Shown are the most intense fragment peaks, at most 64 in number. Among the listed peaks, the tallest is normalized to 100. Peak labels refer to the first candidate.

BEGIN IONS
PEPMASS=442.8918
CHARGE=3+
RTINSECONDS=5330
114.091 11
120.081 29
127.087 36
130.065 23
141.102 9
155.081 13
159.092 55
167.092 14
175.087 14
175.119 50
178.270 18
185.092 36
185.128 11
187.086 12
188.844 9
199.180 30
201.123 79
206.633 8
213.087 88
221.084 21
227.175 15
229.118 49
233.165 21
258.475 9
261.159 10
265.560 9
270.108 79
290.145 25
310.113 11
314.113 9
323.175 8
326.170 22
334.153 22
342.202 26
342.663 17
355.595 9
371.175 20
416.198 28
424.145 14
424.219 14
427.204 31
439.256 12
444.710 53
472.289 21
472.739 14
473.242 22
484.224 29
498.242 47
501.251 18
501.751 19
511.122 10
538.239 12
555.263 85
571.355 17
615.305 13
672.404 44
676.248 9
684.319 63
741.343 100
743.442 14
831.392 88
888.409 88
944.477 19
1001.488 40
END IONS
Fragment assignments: 120.081 is F immonium | 127.087 is a2 | 155.081 is b2 | 159.092 is W immonium | 175.119 is y1 | 270.108 is b3 | 290.145 is y2 | 326.170 is PDI internal | 334.153 is y5-NH3^2+ | 342.202 is DII internal | 342.663 is y5^2+ | 416.198 is y6^2+ | 427.204 is y3 | 439.256 is PDII internal | 472.739 is y7^2+ | 498.242 is y4 | 684.319 is y5 | 831.392 is y6 | 944.477 is y7
Rank 1: GPDIIFWAHDR, probability 99%
PTMs: none | Theoretical neutral mass: 1325.6517 Da | Precursor mass error: +1.4 ppm | Intensity explained: 37% | Backbone bonds with an ion: 9 of 10 | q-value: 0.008 | Source protein: Maltose/maltodextrin-binding periplasmic protein (malE, P0AEX9) | Protein positions: 82-92 | Taxon: Escherichia coli | Measured neutral mass: 1325.654 Da | Cleavage: one end was not made by the enzyme

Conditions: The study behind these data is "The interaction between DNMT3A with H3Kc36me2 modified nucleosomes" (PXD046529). In terms of species, the sample is from Homo sapiens. Sample details: material: recombinant DNMT3A1 (1-427) in complex with H3Kc36me2 nucleosomes; treatment: EDC/sulfo-NHS cross-linking; extract: gel bands above DNMT3A1 1-427, tryptic digest. Proteins were proteolysed with trypsin. The peptides were measured on Orbitrap Fusion Lumos.